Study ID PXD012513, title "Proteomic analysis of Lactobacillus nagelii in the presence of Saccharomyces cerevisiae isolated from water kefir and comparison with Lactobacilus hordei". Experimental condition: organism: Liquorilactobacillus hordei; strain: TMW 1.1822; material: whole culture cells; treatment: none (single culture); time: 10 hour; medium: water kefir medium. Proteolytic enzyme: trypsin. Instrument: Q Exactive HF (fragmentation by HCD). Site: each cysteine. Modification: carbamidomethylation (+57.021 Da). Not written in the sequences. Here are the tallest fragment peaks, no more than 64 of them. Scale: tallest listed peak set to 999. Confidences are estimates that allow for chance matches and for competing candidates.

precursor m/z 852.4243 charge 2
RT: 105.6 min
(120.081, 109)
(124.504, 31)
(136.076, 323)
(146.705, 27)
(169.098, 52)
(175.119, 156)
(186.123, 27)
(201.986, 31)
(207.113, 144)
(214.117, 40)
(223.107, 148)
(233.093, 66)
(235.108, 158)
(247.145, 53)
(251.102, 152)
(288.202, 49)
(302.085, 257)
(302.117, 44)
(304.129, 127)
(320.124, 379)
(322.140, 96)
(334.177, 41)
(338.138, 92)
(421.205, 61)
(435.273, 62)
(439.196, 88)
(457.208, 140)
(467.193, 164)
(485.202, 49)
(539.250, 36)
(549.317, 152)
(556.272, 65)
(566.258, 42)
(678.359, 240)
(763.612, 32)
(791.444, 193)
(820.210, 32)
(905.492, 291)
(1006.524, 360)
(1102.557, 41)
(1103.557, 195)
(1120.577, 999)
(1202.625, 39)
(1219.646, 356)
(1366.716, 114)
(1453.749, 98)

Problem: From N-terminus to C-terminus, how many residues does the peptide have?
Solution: A total of 14 residues.

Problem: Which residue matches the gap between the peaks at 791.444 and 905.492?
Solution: They sit 114.048 apart, and that matches asparagine (N) (residue mass 114.043).

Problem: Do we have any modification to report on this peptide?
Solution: Negative.

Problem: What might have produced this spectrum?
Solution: YSSFVNTNLENFLR
Probability correct: 99%

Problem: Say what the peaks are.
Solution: 120.081 imm. F, 136.076 imm. Y, 175.119 y1, 186.123 internal VN-CO, 207.113 internal SF-CO, 214.117 internal VN, 223.107 a2, 233.093 b2-H2O, 235.108 internal SF, 247.145 internal FV, 251.102 b2, 288.202 y2, 304.129 internal SSF-H2O, 320.124 b3-H2O, 322.140 internal SSF, 334.177 internal SFV, 338.138 b3, 435.273 y3, 457.208 a4, 467.193 b4-H2O, 485.202 b4, 549.317 y4, 566.258 b5-H2O, 678.359 y5, 791.444 y6, 905.492 y7, 1006.524 y8, 1102.557 y9-H2O, 1103.557 y9-NH3, 1120.577 y9, 1202.625 y10-NH3, 1219.646 y10, 1366.716 y11, 1453.749 y12

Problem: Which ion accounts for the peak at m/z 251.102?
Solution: At m/z 251.102: b2, corresponding to the first 2 residues (YS), charge 1+.

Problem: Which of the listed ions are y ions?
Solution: y1, y2, y3, y4, y5, y6, y7, y8, y9, y10, y11 and y12.